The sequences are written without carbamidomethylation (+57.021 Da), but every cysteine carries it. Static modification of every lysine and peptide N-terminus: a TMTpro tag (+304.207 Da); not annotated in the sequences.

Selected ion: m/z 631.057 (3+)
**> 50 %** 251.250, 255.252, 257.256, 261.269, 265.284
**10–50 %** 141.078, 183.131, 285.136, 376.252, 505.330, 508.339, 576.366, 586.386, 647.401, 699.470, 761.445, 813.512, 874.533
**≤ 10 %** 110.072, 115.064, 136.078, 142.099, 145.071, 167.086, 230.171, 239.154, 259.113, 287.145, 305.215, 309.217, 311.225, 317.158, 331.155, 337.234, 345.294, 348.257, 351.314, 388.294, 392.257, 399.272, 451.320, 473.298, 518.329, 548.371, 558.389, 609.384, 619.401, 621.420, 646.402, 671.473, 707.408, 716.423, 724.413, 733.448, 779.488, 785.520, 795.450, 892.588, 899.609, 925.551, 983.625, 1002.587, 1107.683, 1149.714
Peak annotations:
305.215: cleaved tag
348.257: a1
376.252: b1
451.320: y1
473.298: b2
508.339: y2
558.389: a3
586.386: b3
609.384: y3
671.473: a4
699.470: b4
724.413: y4
785.520: a5
795.450: y5
813.512: b5
983.625: b7
Rank 1: APIINIGIADTGK (99%)
PTMs: only the fixed ones; Elemental formula: C73[13C]14H149N17[15N]4O24; Neutral mass: 1890.149 Da
Likely also present: SLAANLQLSALGK (3+, m/z 632.06): b2 505.330, b3 576.366, y3 621.420, b4 647.401, b5 761.445, y5 779.488, b6 874.533, b7 1002.587

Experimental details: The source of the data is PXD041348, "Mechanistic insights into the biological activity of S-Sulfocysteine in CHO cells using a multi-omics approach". The sample material stems from Cricetulus griseus. Recorded for this sample: run type: fraction series; strain: CHO-K1 GS; material: cells; extract: tryptic peptides, high pH reversed-phase fraction; fraction: fraction 4. Proteins were digested with trypsin. The data come from timsTOF Pro.